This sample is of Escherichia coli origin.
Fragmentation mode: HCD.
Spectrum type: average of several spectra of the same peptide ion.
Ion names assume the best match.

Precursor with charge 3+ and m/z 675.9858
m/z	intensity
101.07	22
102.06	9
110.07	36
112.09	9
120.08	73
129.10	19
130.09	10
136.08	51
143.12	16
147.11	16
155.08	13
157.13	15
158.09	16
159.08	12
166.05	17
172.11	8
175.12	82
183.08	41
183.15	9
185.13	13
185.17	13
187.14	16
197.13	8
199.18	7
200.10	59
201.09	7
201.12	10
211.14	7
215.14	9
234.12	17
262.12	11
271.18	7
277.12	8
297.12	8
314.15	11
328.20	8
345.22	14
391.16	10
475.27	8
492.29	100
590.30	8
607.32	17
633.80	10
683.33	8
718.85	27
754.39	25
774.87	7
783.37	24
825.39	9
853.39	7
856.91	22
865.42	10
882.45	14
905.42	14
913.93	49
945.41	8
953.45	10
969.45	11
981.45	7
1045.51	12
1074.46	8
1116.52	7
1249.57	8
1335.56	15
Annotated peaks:
| m/z | ion |
|---|---|
| 101.07 | imm. Q |
| 112.09 | imm. R-NH3 |
| 120.08 | imm. F |
| 136.08 | imm. Y |
| 158.09 | y1-NH3 |
| 172.11 | a2 |
| 175.12 | y1 |
| 183.08 | b2-NH3 |
| 200.10 | b2 |
| 234.12 | internal-NF-CO |
| 262.12 | internal-NF |
| 271.18 | y2-NH3 |
| 297.12 | b3-NH3 |
| 314.15 | b3 |
| 328.20 | y3-NH3 |
| 345.22 | y3 |
| 391.16 | internal-QFD |
| 475.27 | y4-NH3 |
| 492.29 | y4 |
| 590.30 | y5-NH3 |
| 607.32 | y5 |
| 754.39 | y6 |
| 783.37 | y13++ |
| 825.39 | a8 |
| 853.39 | b8 |
| 856.91 | y14++ |
| 865.42 | y7-NH3 |
| 882.45 | y7 |
| 905.42 | y15-NH3++ |
| 913.93 | y15++ |
| 953.45 | a9 |
| 969.45 | y16-NH3++ |
| 981.45 | b9 |
| 1045.51 | y8 |
Top hit: AQNFEAVAQYQFDFGLR with a sodium ion in place of a proton (+21.982 Da); the site is not settled
Assignment confidence: secure, 99%